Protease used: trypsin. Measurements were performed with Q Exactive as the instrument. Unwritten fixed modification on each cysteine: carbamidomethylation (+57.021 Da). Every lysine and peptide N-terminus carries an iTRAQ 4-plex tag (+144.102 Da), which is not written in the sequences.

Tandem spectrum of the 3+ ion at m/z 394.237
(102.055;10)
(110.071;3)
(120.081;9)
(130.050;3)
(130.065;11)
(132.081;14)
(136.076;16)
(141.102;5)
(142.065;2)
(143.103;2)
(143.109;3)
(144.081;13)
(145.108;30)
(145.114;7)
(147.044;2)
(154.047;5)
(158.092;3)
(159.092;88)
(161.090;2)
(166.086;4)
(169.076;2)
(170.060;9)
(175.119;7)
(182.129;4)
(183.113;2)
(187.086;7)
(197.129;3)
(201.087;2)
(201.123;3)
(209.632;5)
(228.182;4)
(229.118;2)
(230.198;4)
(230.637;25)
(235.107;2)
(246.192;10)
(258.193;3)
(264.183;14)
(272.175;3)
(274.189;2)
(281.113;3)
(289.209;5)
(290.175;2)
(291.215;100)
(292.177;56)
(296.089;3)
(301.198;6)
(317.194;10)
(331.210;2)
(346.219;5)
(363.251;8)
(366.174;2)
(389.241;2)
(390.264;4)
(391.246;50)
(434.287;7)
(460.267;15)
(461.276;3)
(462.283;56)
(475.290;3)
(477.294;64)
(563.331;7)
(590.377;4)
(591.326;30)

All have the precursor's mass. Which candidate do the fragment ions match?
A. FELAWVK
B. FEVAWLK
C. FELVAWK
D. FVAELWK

Chosen: D (FVAELWK). Count the b and y ions that match: 2 for A, 5 for B, 3 for C and 7 for D.

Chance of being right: 99%
Fragment ions:
m/z 102.055: imm(E)
m/z 120.081: imm(F)
m/z 145.108: intact tag
m/z 159.092: imm(W)
m/z 201.087: AE internal
m/z 230.637: y2-NH3++
m/z 264.183: a1
m/z 274.189: y1-NH3
m/z 291.215: y1
m/z 292.177: b1
m/z 363.251: a2
m/z 391.246: b2
m/z 434.287: a3
m/z 460.267: y2-NH3
m/z 462.283: b3
m/z 477.294: y2
m/z 563.331: a4
m/z 590.377: y3
m/z 591.326: b4